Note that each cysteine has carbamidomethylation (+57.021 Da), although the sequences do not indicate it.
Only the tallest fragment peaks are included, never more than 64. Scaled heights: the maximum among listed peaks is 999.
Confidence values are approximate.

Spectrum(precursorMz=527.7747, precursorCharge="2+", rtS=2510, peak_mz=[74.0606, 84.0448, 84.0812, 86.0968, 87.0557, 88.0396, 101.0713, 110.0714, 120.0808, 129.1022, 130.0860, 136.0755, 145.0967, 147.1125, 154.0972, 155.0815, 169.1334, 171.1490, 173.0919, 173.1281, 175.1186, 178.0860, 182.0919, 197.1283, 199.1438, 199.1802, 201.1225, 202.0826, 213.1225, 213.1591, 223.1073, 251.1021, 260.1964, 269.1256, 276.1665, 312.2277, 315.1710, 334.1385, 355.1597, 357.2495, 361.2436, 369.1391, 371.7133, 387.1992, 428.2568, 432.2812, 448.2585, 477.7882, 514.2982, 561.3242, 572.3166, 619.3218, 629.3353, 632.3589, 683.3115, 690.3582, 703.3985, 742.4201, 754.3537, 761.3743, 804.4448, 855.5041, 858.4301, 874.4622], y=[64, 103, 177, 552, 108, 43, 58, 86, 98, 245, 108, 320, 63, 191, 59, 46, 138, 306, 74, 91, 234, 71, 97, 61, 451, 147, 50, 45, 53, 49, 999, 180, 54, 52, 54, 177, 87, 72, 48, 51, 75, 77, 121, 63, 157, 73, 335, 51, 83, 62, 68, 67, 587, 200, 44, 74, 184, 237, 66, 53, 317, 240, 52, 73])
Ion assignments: {"y1": 147.1125, "y2": 260.1964, "y3": 361.2436, "y4": 432.2812, "y5": 561.3242, "y6": 632.3589, "y7": 703.3985, "y8": 804.4448, "b2": 251.1021, "y1-H2O": 129.1022, "y1-NH3": 130.0860, "b3-H2O": 334.1385, "a2": 223.1073, "immonium T": 74.0606, "immonium E-H2O": 84.0448, "immonium K-NH3": 84.0812, "immonium L/I": 86.0968, "immonium Y": 136.0755}
Top hit: SYTAAEATLK
Chance of being right: 0.99
Modifications: none; Matched intensity: 43%; Cleavages seen: 8 of 9; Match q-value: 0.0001; From protein: Ubiquitin-like modifier-activating enzyme 6 (Uba6, Q8C7R4); Residues whose order the peaks leave open: S1-Y2
Further peaks fit a co-eluting peptide: VVLIGGKPDR, 2+, precursor 527.33. Ions: y1 175.1186, b2 199.1438, b3 312.2277, y3 387.1992, y5 572.3166, y6 629.3353, y7 742.4201, y8 855.5041

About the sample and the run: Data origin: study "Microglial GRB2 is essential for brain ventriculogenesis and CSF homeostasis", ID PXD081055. Sample organism: Mus musculus. Conditions of this sample: material: whole brain; genotype: microglia-specific Grb2 knockout (Cx3cr1-Cre Grb2 fl/fl); health: hydrocephalus. The digest was prepared with trypsin. The instrument was Q Exactive Plus, and the fragmentation method was HCD.